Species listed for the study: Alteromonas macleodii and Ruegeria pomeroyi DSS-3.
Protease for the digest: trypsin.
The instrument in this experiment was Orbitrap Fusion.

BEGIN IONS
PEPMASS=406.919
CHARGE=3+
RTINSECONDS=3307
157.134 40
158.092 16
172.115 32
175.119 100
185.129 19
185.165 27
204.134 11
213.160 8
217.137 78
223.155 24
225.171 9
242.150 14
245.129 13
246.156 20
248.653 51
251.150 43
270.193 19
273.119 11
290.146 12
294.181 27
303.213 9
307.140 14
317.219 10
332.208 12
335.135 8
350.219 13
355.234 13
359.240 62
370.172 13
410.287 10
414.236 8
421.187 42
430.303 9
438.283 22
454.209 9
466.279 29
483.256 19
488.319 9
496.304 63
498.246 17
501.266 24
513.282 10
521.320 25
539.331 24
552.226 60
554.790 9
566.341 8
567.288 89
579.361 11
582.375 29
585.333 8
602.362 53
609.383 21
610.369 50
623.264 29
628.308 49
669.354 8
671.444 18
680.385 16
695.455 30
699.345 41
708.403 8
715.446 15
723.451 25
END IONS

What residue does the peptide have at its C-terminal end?
R, arginine.

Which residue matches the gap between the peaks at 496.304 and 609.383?
Spacing 113.079 -> leucine or isoleucine (L/I), residue mass 113.084.

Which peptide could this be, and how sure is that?
RLPATALHLAR 0.99

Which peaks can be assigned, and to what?
175.119 is y1 | 496.304 is y4 | 359.240 is y3 | 248.653 is y4++ | 610.369 is b6 | 695.455 is a7 | 466.279 is y9-H2O++ | 582.375 is a6 | 723.451 is b7 | 521.320 is b5-H2O | 539.331 is b5 | 438.283 is b4 | 609.383 is y5 | 246.156 is y2 | 270.193 is b2 | 158.092 is y1-NH3 | 350.219 is b3-NH3 | 410.287 is a4
Probable second peptide in the scan: DKGLSPAMMDR (3+, m/z 407.53): 290.146 is y2 | 414.236 is b4 | 421.187 is y3 | 501.266 is b5 | 552.226 is y4 | 623.264 is y5 | 669.354 is b7